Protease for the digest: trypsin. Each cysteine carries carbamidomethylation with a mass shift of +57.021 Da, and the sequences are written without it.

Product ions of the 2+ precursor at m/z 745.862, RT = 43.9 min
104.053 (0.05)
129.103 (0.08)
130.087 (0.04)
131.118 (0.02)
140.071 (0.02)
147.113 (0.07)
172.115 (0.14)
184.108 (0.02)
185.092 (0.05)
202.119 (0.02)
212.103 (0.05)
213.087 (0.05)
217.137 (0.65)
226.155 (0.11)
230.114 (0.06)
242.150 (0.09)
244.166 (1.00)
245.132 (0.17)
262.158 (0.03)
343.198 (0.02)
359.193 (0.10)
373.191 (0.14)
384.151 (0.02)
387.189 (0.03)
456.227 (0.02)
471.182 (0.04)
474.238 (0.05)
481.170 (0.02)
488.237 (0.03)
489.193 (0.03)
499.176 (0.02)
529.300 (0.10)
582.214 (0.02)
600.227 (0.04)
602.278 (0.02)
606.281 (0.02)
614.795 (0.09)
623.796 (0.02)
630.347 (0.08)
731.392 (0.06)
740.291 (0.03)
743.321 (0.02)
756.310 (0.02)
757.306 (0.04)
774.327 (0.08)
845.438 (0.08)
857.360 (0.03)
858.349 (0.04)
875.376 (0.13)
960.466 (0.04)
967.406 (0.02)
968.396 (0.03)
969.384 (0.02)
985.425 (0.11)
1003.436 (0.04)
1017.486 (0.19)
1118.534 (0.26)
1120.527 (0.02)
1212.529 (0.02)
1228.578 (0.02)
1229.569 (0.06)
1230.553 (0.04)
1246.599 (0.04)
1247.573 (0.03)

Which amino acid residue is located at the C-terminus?
Lysine (K).

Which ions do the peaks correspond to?
147.11,y1 +K
244.17,y2 +P
359.19,y3 +D
529.30,y5 +GL
630.35,y6 +T
731.39,y7 +T
845.44,y8 +N
960.47,y9 +D
1017.49,y10 +G
1118.53,y11 +T
1246.60,y12 +Q
623.80,y12^2
245.13,b2 +ML
373.19,b3 +Q
474.24,b4 +T
129.10,y1-H2O
130.09,y1-NH3
226.16,y2-H2O
1228.58,y12-H2O
614.80,y12-H2O^2
456.23,b4-H2O
217.14,a2
185.09,internal-DP-CO
202.12,internal-QT-CO
212.10,internal-QT-H2O
213.09,internal-DP
230.11,internal-QT
242.15,internal-LQ
343.20,internal-LQT
387.19,internal-TGLD
104.05,M immonium

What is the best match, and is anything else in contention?
MLQTGDNTTGLDPK
Assignment confidence: 0.99
Also possible: none close

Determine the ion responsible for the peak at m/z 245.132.
The peak at m/z 245.132 is the ion b2, which here means the first 2 residues (ML), charge 1+.

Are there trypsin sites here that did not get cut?
No missed cleavages.

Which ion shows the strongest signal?
Identity of m/z 244.166: y2 - the last 2 residues (PK), charge 1+.

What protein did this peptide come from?
Uncharacterized protein (HGK51_05585, A0ABD7CE36, Helicobacter pylori), residues 107 to 120; the same sequence is also encoded elsewhere (other genes: 1).